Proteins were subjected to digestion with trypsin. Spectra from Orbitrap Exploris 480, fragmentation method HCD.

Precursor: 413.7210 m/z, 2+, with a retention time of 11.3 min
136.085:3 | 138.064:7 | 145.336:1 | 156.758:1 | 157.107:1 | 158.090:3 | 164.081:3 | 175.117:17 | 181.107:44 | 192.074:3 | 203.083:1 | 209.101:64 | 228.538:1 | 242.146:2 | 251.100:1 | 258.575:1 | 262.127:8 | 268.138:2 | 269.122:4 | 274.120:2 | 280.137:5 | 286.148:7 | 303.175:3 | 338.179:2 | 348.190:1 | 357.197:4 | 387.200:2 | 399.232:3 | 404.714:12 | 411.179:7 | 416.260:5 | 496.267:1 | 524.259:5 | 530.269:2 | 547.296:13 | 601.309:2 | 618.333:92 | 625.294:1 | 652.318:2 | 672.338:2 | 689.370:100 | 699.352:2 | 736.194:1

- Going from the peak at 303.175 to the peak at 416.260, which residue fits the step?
  A difference of 113.085 is observed; it matches leucine or isoleucine (L/I), residue mass 113.084.

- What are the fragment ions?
  175.12 [y1], 303.18 [y2], 416.26 [y3], 547.30 [y4], 618.33 [y5], 689.37 [y6], 209.10 [b2], 280.14 [b3], 411.18 [b4], 524.26 [b5], 652.32 [b6], 157.11 [y1-H2O], 158.09 [y1-NH3], 286.15 [y2-NH3], 399.23 [y3-NH3], 530.27 [y4-NH3], 601.31 [y5-NH3], 672.34 [y6-NH3], 262.13 [b3-H2O], 181.11 [a2], 496.27 [a5], 404.71 [precursor-H2O^2], 203.08 [int(AM)], 242.15 [int(LQ)], 274.12 [int(AAM)], 387.20 [int(AAML)]

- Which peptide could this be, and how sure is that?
  HAAMLQR - confident, 99%

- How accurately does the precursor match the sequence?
  Calculation gives m/z 413.7212, hence an error of -0.6 ppm.

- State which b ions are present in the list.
  b2, b3, b4, b5 and b6.

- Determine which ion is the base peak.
  The ion at m/z 689.370 is y6, corresponding to the last 6 residues (AAMLQR), charge 1+.

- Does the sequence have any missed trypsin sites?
  No site was missed.